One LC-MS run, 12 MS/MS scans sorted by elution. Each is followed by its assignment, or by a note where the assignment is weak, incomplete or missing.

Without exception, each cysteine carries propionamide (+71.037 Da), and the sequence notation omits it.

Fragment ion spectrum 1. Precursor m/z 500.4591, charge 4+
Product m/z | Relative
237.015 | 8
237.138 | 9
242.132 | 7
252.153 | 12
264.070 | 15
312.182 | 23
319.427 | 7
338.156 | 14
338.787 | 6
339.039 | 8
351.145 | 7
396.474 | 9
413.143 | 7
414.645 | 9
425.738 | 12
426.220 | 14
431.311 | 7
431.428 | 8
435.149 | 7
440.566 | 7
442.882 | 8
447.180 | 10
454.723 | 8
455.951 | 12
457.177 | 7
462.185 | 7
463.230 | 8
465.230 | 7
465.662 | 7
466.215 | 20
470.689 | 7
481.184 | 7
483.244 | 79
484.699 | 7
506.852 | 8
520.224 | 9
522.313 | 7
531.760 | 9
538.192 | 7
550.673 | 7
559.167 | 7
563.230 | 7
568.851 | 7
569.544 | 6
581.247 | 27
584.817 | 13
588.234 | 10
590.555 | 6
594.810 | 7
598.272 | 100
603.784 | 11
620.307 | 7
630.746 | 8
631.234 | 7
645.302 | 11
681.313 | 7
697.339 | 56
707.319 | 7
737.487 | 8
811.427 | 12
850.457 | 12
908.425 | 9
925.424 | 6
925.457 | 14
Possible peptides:
1. VHLENM(ox)GSHDIVDGNHR plus an iron(III) ion in place of three protons (+52.911 Da), site not determined (90%)
Measured neutral mass: 1997.807 Da
Labelled peaks: 598.27 y(5); 483.24 y(4); 697.34 y(6); 581.25 y(5)-NH3; 312.18 y(2); 466.22 y(4)-NH3; 426.22 y(3); 925.46 y(8); 603.78 y(11)(2+); 588.23 y(15)(3+); 908.43 y(8)-NH3; 531.76 y(9)(2+); 237.14 b(2); 463.23 y(8)(2+); 454.72 y(8)-NH3(2+)

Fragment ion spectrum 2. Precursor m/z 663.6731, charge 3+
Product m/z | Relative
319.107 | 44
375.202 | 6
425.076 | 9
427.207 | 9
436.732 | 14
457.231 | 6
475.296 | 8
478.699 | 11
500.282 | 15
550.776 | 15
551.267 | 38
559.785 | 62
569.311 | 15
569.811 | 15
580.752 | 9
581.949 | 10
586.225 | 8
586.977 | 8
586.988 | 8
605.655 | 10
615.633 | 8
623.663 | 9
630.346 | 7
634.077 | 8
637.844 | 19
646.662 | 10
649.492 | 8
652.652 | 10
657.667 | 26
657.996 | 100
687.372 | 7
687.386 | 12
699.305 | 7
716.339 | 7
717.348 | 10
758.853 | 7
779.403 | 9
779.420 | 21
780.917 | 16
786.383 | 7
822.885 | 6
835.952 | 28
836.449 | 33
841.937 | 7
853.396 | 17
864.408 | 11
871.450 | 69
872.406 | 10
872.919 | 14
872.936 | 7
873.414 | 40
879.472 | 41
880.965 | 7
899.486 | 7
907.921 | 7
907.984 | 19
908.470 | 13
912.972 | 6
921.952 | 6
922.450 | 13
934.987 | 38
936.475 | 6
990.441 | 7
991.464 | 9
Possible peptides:
1. CGSLGNIHHKPGGGQ(deam)VEVK (85%)
Backbone bonds with an ion: 10 of 18; Protein: Microtubule-associated protein tau (MAPT, P10636); Measured neutral mass: 1987.997 Da
Labelled peaks: 658.00 parent-NH3(3+); 871.45 y(9); 559.79 b(10)(2+); 319.11 b(3); 879.47 y(17)(2+); 551.27 b(10)-NH3(2+); 836.45 y(16)(2+) 13C; 835.95 y(16)(2+); 657.67 parent-H2O(3+); 907.98 y(18)(2+); 853.40 b(8); 500.28 y(10)(2+); 550.78 b(10)-H2O(2+); 922.45 b(18)(2+) 13C; 605.66 y(18)(3+); 872.41 b(17)(2+); 427.21 b(8)(2+); 779.40 y(15)(2+); 586.23 b(6)-NH3; 699.31 b(7)-NH3; 990.44 b(9); 716.34 b(7); 921.95 b(18)(2+); 457.23 int. Q(deam)VEV

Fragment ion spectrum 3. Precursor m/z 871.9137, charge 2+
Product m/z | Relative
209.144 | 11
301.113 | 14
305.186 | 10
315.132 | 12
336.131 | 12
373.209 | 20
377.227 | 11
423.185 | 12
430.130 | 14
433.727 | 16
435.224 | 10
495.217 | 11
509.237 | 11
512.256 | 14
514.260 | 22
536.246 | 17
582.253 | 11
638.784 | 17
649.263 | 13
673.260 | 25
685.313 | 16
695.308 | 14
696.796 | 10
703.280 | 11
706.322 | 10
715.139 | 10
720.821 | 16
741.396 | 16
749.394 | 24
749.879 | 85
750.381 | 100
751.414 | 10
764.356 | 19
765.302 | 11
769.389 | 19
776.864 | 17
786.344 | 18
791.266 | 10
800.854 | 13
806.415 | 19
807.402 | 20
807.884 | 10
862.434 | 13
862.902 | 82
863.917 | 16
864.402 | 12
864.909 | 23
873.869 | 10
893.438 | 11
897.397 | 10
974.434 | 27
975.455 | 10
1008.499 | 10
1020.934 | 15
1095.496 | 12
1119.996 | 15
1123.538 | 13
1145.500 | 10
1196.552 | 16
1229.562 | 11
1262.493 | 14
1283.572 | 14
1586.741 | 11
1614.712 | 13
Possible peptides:
1. EDLRPSAPQQ(deam)EGEASK (40%)
2. EDLRPSAPQ(deam)QEGEASK (25%)
Localization is not certain.
Measured neutral mass: 1741.813 Da
Labelled peaks (first sequence): 750.38 y(14)(2+) 13C; 749.88 y(14)(2+); 862.90 parent-H2O(2+); 974.43 y(9); 514.26 b(4); 807.40 y(15)(2+); 769.39 b(7); 433.73 b(8)(2+); 1123.54 b(10); 1229.56 y(12); 305.19 y(3)

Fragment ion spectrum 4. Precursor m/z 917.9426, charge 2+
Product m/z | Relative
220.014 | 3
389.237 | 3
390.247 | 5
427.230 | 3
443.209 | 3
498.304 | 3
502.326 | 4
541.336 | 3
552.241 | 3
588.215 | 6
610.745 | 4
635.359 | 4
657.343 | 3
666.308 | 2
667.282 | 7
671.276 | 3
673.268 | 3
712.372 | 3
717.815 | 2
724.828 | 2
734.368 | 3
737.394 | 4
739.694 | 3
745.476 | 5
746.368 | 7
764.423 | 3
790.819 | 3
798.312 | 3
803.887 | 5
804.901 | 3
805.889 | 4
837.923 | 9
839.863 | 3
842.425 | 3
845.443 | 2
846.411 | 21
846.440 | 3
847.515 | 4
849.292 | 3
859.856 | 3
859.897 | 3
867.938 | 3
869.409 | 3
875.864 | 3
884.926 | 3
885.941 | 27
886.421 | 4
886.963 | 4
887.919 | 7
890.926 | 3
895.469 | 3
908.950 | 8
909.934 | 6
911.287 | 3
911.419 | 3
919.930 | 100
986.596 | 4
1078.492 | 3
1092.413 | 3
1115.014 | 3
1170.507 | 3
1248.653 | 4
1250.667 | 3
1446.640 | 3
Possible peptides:
1. VEN(deam)EDM(ox)NKDQILLEK (45%)
2. VENEDM(ox)N(deam)KDQILLEK (20%)
Localization is not certain.
Measured neutral mass: 1833.871 Da
Labelled peaks (first sequence): 885.94 parent-CH4SO(2+); 908.95 parent-H2O(2+); 667.28 b(11)(2+); 746.37 y(12)(2+); 588.22 b(5); 803.89 y(13)(2+); 502.33 y(4); 610.75 b(10)(2+); 986.60 y(8); 389.24 y(3); 849.29 b(7); 859.90 y(14)-NH3(2+); 1446.64 b(12); 1092.41 b(9)

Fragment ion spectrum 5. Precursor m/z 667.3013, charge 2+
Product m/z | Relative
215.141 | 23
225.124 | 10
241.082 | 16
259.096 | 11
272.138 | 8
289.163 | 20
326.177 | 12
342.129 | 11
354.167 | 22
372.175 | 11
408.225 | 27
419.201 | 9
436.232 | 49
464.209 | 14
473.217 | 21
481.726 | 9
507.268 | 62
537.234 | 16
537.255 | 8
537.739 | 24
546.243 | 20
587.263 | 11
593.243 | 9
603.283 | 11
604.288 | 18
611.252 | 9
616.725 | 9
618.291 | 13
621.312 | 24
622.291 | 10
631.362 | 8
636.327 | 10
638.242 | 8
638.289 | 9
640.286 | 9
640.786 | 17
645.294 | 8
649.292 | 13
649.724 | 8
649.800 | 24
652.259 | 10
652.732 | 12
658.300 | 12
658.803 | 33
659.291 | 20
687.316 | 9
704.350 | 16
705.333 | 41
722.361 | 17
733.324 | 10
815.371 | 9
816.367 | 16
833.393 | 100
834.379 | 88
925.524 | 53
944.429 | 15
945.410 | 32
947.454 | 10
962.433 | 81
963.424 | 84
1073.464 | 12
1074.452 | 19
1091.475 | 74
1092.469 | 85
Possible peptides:
1. ELEEET(-h2o)NAFNR (55%)
2. ELEEE(-h2o)TNAFNR (35%)
Localization is not certain.
Protein: Septin-8 (SEPTIN8, Q92599); Measured neutral mass: 1332.588 Da
Labelled peaks (first sequence): 833.39 y(7); 962.43 y(8); 1091.48 y(9); 507.27 y(4); 436.23 y(3); 945.41 y(8)-NH3; 621.31 y(5); 215.14 a(2); 354.17 b(3)-H2O; 289.16 y(2); 546.24 y(9)(2+); 1074.45 y(9)-NH3; 604.29 y(5)-NH3; 816.37 y(7)-NH3; 704.35 y(6); 241.08 int. EE-H2O; 537.23 y(9)-H2O(2+); 944.43 y(8)-H2O; 658.30 parent-H2O(2+); 1073.46 y(9)-H2O; 259.10 int. EE; 342.13 int. EET(-h2o); 372.18 b(3); 225.12 b(2)-H2O; 687.32 y(6)-NH3; 419.20 y(3)-NH3; 815.37 y(7)-H2O; 481.73 y(8)(2+); 272.14 y(2)-NH3

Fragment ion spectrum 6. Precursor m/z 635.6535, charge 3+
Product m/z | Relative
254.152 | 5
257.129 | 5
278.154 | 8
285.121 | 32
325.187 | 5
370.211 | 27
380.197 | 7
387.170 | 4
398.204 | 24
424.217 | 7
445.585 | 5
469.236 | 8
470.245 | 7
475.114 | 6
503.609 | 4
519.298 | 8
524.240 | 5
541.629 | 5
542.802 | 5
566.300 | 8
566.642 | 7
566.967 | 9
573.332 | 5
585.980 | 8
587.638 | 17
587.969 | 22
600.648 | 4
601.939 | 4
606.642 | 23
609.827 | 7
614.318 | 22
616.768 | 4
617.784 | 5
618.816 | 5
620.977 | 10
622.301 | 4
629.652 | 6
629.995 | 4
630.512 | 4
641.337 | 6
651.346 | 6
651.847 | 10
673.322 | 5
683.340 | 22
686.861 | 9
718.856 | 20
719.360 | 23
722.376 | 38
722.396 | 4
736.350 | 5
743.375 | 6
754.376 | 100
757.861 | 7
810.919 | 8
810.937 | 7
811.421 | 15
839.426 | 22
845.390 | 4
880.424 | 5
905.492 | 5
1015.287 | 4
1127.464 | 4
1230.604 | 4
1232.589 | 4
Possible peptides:
1. SGT(-h2o)GIAAM(ox)SVMRPEQIMK (50%)
2. S(-h2o)GTGIAAM(ox)SVMRPEQIMK (35%)
Localization is not certain.
Protein: V-type proton ATPase 16 kDa proteolipid subunit c (ATP6V0C, P27449); Measured neutral mass: 1903.939 Da
Labelled peaks (first sequence): 754.38 y(13)(2+); 722.38 y(13)-CH4SO(2+); 285.12 b(4); 370.21 a(5); 398.20 b(5); 606.64 y(17)(3+); 719.36 y(12)(2+) 13C; 683.34 y(11)(2+); 587.97 y(16)(3+) 13C; 839.43 y(15)(2+); 614.32 parent-CH4SO(3+); 718.86 y(12)(2+); 587.64 y(16)(3+); 811.42 y(14)(2+) 13C; 686.86 y(12)-CH4SO(2+); 810.92 y(14)(2+); 469.24 b(6); 566.30 y(9)(2+); 519.30 y(4); 278.15 y(2); 757.86 b(15)(2+); 609.83 y(10)(2+); 380.20 b(5)-H2O; 629.65 parent-H2O(3+); 325.19 int. T(-h2o)GIA; 254.15 int. T(-h2o)GI

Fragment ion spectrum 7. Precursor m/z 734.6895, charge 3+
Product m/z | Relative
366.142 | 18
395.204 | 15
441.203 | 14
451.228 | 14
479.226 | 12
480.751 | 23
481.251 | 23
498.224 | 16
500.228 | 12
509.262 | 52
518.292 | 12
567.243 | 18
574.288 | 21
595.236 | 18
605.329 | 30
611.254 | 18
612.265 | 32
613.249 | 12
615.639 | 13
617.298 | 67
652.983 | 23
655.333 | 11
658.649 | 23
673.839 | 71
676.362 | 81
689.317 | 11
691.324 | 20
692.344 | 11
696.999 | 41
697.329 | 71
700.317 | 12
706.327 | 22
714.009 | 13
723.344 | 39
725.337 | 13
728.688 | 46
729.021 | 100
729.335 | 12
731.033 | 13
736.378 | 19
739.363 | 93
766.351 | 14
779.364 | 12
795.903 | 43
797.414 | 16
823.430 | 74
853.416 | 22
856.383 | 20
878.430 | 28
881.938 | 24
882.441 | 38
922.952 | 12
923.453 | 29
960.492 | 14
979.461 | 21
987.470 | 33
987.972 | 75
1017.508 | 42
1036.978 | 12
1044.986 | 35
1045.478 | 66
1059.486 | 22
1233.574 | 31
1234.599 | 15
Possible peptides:
1. LDET(-h2o)GNLMISEGHFASETIR (80%)
Measured neutral mass: 2201.047 Da
Labelled peaks: 729.02 parent-NH3(3+); 739.36 y(13)(2+); 676.36 y(6); 987.97 y(18)(2+) 13C; 823.43 y(7); 673.84 y(12)(2+); 697.33 y(19)(3+) 13C; 617.30 y(11)(2+); 509.26 y(9)(2+); 728.69 parent-H2O(3+); 795.90 y(14)(2+); 1017.51 y(9); 697.00 y(19)(3+); 1044.99 y(19)(2+); 987.47 y(18)(2+); 612.27 b(6); 1233.57 y(11); 605.33 y(5); 481.25 y(8)(2+) 13C; 658.65 y(18)(3+); 480.75 y(8)(2+); 856.38 b(8); 595.24 b(6)-NH3; 498.22 b(5); 960.49 y(8); 441.20 b(4); 615.64 y(17)(3+); 725.34 b(7); 922.95 y(17)(2+); 518.29 y(4)

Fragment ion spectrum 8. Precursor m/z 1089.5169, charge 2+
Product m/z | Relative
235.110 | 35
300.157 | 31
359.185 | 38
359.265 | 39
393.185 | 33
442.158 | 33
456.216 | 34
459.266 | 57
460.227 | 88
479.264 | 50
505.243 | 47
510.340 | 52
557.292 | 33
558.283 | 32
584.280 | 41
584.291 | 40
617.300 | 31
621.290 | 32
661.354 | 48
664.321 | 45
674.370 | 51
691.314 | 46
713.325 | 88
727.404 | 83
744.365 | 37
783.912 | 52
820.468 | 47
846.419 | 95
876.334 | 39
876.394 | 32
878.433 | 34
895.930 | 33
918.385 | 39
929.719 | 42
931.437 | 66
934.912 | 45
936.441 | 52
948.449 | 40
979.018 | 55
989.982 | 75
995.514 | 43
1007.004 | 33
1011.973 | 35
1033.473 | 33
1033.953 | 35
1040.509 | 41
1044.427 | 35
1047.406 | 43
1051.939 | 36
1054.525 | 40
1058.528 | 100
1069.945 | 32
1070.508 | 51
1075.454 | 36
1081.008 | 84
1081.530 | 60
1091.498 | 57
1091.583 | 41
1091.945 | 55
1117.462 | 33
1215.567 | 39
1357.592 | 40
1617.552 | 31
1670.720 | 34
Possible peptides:
1. (fo)-LTGFHETSNINDFSAGVANR (25%)
2. LT(fo)GFHETSNINDFSAGVANR (10%)
Localization is not certain.
Measured neutral mass: 2177.019 Da
Labelled peaks (first sequence): 713.33 b(6); 1081.01 parent-NH3(2+); 931.44 y(17)-NH3(2+); 459.27 y(4); 936.44 y(9); 674.37 y(7); 584.28 b(5); 1357.59 b(12); 1033.47 y(10)-NH3; 300.16 b(3)

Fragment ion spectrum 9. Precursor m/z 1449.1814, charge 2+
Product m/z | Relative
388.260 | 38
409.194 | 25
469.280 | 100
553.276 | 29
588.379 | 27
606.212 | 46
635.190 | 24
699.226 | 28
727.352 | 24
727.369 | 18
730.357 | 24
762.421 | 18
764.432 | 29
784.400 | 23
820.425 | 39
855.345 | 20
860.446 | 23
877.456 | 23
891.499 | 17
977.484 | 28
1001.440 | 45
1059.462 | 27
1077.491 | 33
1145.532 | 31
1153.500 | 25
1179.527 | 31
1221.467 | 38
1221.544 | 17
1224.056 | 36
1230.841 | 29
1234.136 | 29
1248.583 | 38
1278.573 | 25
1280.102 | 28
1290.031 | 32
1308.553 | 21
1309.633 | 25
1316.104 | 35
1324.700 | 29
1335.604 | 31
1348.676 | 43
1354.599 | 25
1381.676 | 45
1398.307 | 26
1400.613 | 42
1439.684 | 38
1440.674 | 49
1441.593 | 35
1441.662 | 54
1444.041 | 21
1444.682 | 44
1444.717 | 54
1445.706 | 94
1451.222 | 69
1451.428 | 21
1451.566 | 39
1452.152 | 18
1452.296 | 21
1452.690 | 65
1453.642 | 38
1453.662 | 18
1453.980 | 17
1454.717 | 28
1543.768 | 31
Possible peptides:
1. LLNQEEGEYYN(deam)VPVADADNCSLLQK (65%)
2. LLNQEEGEYYNVPVADADNCSLLQK with an M+1 precursor (5%)
Measured neutral mass: 2896.348 Da
Labelled peaks (first sequence): 469.28 b(4); 1444.72 y(13); 1440.67 parent-NH3(2+); 388.26 y(3); 1248.58 y(11); 1453.64 b(12); 1077.49 y(19)-NH3(2+); 1543.77 y(14); 588.38 y(5); 1059.46 b(9)-NH3; 1354.60 b(11); 784.40 b(7); 762.42 y(6); 727.37 b(6); 1221.54 b(10)-H2O

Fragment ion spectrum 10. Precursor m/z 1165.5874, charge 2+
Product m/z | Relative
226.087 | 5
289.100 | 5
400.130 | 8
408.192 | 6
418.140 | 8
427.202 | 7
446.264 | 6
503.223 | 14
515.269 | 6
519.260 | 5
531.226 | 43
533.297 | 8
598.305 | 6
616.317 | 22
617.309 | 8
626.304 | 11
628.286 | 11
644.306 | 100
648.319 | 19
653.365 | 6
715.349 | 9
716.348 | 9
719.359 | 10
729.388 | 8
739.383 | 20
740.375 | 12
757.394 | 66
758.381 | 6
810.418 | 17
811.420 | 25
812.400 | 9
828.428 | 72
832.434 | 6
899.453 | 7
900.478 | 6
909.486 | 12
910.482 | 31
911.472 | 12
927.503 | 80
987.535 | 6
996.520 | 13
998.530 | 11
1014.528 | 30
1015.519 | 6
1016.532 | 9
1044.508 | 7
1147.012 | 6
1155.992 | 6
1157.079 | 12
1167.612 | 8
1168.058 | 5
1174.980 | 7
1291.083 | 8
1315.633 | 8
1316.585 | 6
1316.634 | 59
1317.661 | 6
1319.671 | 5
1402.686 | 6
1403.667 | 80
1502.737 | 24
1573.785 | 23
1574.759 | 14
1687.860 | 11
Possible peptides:
1. ENCLILAVSPANSDLAN(deam)SDALK (98%)
Backbone bonds with an ion: 12 of 21; Protein: Dynamin-1 (DNM1, Q05193); Measured neutral mass: 2329.160 Da
Labelled peaks: 644.31 b(5); 927.50 b(8); 1403.67 y(14); 828.43 b(7); 757.39 b(6); 1316.63 y(13); 531.23 b(4); 910.48 b(8)-NH3; 1014.53 b(9); 1502.74 y(15); 1573.79 y(16); 616.32 a(5); 739.38 b(6)-H2O; 648.32 y(6); 810.42 b(7)-H2O; 996.52 b(9)-H2O; 909.49 b(8)-H2O; 1157.08 parent-NH3(2+); 740.38 b(6)-NH3; 626.30 b(5)-H2O; 719.36 y(7); 418.14 b(3); 533.30 y(5); 400.13 b(3)-H2O; 900.48 y(18)(2+); 832.43 y(8); 446.26 y(4); 515.27 int. NCLI

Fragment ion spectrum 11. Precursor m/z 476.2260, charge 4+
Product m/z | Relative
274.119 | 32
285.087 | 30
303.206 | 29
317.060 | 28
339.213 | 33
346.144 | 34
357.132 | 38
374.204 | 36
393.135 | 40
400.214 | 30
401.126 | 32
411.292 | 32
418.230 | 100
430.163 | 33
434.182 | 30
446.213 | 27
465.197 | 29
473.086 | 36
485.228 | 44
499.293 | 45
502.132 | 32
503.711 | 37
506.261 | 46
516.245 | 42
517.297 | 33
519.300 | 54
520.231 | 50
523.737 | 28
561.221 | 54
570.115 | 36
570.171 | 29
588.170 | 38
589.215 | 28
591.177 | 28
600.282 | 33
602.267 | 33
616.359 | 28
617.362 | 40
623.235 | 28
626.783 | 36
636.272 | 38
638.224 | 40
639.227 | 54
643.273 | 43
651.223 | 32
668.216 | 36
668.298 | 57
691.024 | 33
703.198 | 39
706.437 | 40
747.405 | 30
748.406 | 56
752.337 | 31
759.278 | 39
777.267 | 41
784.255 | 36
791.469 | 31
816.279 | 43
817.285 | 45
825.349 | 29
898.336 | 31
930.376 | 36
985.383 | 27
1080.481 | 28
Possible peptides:
1. LGFSEVELVQMVVDGVK with an iron(III) ion in place of three protons (+52.911 Da); the site is not settled (40%)
Measured neutral mass: 1900.875 Da
Labelled peaks: 418.23 y(4); 499.29 y(5)-H2O; 516.25 b(5)-H2O; 374.20 y(7)(2+); 626.78 y(11)-NH3(2+); 517.30 y(5); 747.41 y(7); 400.21 y(4)-H2O; 303.21 y(3); 616.36 y(6)

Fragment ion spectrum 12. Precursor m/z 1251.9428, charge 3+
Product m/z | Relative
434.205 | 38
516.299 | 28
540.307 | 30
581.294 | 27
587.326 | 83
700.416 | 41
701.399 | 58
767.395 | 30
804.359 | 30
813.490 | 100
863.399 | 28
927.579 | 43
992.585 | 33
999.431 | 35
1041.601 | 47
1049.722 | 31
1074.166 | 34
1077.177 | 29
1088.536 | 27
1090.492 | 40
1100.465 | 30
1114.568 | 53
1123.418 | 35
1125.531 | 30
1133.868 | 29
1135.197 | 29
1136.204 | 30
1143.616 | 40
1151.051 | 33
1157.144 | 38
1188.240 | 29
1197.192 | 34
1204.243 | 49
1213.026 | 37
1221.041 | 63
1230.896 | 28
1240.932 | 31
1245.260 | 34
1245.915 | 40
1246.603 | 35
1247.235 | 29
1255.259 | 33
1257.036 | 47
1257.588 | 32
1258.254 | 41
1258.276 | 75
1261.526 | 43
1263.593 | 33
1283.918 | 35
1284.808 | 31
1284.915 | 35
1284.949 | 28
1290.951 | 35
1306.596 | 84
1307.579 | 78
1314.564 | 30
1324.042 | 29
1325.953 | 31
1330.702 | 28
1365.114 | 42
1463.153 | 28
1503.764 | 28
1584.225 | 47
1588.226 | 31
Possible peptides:
1. EIYCHMTCATDTNN(deam)IQVVFDAVTDIIIANNLR (25%)
2. EIYCHMTCATDTN(deam)NIQVVFDAVTDIIIANNLR (25%)
3. EIYCHMTCATDTNNIQVVFDAVTDIIIANNLR with an M+1 precursor (15%)
4. EIYCHMTCATDTNNIQ(deam)VVFDAVTDIIIANNLR (10%)
Measured neutral mass: 3752.807 Da
Labelled peaks (first sequence): 813.49 y(7); 1306.60 b(22)(2+); 587.33 y(5); 1041.60 y(9); 1257.04 b(21)(2+); 1584.23 b(27)(2+); 700.42 y(6); 1090.49 b(18)(2+); 1245.92 parent-H2O(3+); 1213.03 b(20)-NH3(2+); 1123.42 b(8); 516.30 y(4)

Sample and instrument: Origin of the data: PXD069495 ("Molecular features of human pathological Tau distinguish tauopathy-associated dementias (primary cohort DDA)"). The sample material stems from Homo sapiens. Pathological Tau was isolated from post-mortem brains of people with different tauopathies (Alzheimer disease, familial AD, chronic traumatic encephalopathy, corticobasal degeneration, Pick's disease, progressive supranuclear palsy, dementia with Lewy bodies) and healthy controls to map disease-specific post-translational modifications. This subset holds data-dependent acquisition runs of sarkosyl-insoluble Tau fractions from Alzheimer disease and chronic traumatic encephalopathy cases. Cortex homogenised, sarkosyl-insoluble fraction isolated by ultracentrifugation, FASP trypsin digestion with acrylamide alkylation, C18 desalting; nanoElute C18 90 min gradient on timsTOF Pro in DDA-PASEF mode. Recorded for this sample: material: cerebral cortex; clinical group: chronic traumatic encephalopathy; extract: sarkosyl-insoluble fraction. Enzymatic digestion was performed using trypsin. Instrument: timsTOF Pro.